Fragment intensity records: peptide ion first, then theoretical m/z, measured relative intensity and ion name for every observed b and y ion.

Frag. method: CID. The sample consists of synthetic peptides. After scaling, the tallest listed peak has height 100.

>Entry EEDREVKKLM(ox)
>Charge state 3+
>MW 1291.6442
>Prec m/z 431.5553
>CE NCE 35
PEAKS
> 317.701 100 (y(5)(2+)),
> 407.232 8 (y(3)),
> 460.273 38 (y(7)(2+)),
> 517.787 12 (y(8)(2+)),
> 535.327 12 (y(4)),
> 564.306 17 (b(9)(2+)),
> 659.263 17 (b(5))

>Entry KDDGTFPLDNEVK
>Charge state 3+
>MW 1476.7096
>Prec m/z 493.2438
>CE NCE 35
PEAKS
> 246.181 2 (y(2)),
> 332.650 2 (b(6)(2+)),
> 381.177 12 (b(7)(2+)),
> 407.719 100 (y(7)(2+)),
> 437.719 6 (b(8)(2+)),
> 481.253 7 (y(8)(2+)),
> 517.225 8 (b(5)),
> 604.294 14 (y(5)),
> 616.775 2 (b(11)(2+)),
> 664.294 41 (b(6)),
> 666.309 5 (b(12)(2+)),
> 717.378 7 (y(6)),
> 814.430 15 (y(7))

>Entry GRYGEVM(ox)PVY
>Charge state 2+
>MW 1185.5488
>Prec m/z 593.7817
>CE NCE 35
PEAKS
> 182.081 1 (y(1)),
> 378.202 23 (y(3)),
> 453.711 5 (b(8)(2+)),
> 503.245 100 (b(9)(2+)),
> 525.238 5 (y(4)),
> 563.257 1 (b(5)),
> 662.326 6 (b(6)),
> 809.361 40 (b(7)),
> 810.370 11 (y(7)),
> 1005.482 6 (b(9))

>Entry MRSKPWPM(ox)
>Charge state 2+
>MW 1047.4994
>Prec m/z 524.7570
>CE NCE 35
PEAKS
> 166.053 5 (y(1)),
> 263.106 70 (y(2)),
> 393.708 5 (b(6)(2+)),
> 442.234 20 (b(7)(2+)),
> 503.276 25 (b(4)),
> 546.238 5 (y(4)),
> 600.329 5 (b(5)),
> 786.408 100 (b(6))

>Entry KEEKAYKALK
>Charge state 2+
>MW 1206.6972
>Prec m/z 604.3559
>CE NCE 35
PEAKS
> 258.145 6 (b(2)),
> 260.197 9 (y(2)),
> 331.234 13 (y(3)),
> 387.187 9 (b(3)),
> 411.266 2 (y(7)(2+)),
> 439.243 9 (b(7)(2+)),
> 459.329 3 (y(4)),
> 474.761 11 (b(8)(2+)),
> 515.282 14 (b(4)),
> 531.303 100 (b(9)(2+)),
> 540.308 68 (y(9)(2+)),
> 586.320 91 (b(5)),
> 622.392 5 (y(5)),
> 693.429 30 (y(6)),
> 749.383 12 (b(6)),
> 821.524 19 (y(7)),
> 877.478 16 (b(7)),
> 948.515 8 (b(8)),
> 950.567 37 (y(8)),
> 1061.599 37 (b(9)),
> 1079.609 38 (y(9))

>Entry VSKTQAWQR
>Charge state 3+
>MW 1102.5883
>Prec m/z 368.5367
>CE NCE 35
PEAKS
> 187.108 3 (b(2)),
> 245.132 2 (y(3)(2+)),
> 280.651 1 (y(4)(2+)),
> 303.178 6 (y(2)),
> 308.177 4 (b(6)(2+)),
> 401.216 1 (b(7)(2+)),
> 459.251 28 (y(7)(2+)),
> 489.257 6 (y(3)),
> 502.767 100 (y(8)(2+)),
> 560.294 3 (y(4)),
> 615.346 2 (b(6))

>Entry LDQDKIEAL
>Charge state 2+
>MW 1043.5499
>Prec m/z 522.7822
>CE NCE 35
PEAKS
> 203.139 45 (y(2)),
> 229.118 32 (b(2)),
> 332.182 9 (y(3)),
> 357.177 15 (b(3)),
> 408.727 64 (y(7)(2+)),
> 421.716 18 (b(7)(2+)),
> 445.266 9 (y(4)),
> 457.235 100 (b(8)(2+)),
> 466.240 74 (y(8)(2+)),
> 472.204 23 (b(4)),
> 573.361 14 (y(5)),
> 600.299 17 (b(5)),
> 688.388 38 (y(6)),
> 713.383 33 (b(6)),
> 816.446 59 (y(7)),
> 842.425 98 (b(7)),
> 913.463 86 (b(8)),
> 931.473 18 (y(8))